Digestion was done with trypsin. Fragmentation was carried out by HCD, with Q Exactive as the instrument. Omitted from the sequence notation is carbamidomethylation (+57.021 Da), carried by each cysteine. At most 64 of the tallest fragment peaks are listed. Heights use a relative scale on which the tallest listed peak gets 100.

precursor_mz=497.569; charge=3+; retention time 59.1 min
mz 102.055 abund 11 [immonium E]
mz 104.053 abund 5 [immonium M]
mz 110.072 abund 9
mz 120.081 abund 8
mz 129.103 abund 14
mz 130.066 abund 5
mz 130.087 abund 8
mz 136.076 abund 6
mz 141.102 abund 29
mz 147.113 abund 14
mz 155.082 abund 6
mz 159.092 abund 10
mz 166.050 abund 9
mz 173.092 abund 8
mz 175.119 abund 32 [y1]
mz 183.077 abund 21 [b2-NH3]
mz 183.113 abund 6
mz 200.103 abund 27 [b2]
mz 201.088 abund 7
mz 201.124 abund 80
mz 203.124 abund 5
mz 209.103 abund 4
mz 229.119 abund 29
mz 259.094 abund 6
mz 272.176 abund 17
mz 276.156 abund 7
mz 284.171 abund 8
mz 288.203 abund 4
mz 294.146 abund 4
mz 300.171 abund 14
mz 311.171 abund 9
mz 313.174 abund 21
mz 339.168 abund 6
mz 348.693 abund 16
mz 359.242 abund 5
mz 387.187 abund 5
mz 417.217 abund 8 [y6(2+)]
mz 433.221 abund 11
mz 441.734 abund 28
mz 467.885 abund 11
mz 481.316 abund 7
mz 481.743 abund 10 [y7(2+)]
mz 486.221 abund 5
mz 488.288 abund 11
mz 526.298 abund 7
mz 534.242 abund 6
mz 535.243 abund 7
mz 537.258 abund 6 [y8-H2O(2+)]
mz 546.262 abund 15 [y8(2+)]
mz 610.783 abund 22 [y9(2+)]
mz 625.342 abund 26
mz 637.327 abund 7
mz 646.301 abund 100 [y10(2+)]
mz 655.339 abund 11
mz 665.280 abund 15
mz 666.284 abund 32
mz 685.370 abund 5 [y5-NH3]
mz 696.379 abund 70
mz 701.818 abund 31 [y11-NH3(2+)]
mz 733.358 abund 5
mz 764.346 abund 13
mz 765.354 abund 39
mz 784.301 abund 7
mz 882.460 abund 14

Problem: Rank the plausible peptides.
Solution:
* AQAEEEMEEIRR | 99%

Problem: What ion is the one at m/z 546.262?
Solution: The identity of the m/z 546.262 peak is y8(2+): the last 8 residues (EEMEEIRR), charge 2+.

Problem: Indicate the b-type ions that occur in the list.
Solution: b2.

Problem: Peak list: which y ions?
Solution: y1, y6, y7, y8, y9 and y10.

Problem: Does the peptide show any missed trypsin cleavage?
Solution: 1, located after R11.